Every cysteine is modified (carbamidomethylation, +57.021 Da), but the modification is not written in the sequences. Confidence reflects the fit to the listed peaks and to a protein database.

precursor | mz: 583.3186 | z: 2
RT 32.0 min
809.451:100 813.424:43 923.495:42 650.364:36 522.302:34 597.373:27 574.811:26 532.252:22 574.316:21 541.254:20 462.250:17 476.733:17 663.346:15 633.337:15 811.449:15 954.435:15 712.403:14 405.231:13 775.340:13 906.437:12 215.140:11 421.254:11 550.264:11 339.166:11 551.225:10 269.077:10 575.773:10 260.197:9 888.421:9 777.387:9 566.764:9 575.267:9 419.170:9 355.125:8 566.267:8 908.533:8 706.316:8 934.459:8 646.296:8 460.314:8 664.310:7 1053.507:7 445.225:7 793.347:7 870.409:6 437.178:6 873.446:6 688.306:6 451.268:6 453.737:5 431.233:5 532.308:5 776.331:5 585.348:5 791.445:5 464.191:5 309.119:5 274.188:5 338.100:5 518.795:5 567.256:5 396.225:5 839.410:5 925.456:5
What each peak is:
260.20  y_2
460.31  y_4
597.37  y_5
712.40  y_6
809.45  y_7
405.23  y_7^2
923.50  y_8
462.25  y_8^2
518.80  y_9^2
706.32  b_6
793.35  b_7
906.44  b_8
791.45  y_7-H2O
396.23  y_7-H2O^2
453.74  y_8-NH3^2
339.17  b_3-H2O
688.31  b_6-H2O
775.34  b_7-H2O
776.33  b_7-NH3
888.42  b_8-H2O
215.14  a_2
574.32  prec-H2O^2
437.18  internal PDHS
451.27  internal HSII
464.19  internal NPDH
550.26  internal PDHSI
663.35  internal PDHSII
Sequence: EINPDHSIIK (99%)
Modified residues: none | Backbone bonds with an ion: 8 of 9 | Neutral mass: 1164.623 Da

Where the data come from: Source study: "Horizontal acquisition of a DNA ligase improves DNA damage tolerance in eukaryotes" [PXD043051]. Derived from Adineta vaga. Conditions of this sample: material: whole animal soluble protein extract. Proteolysis: trypsin. The instrument used was timsTOF Pro.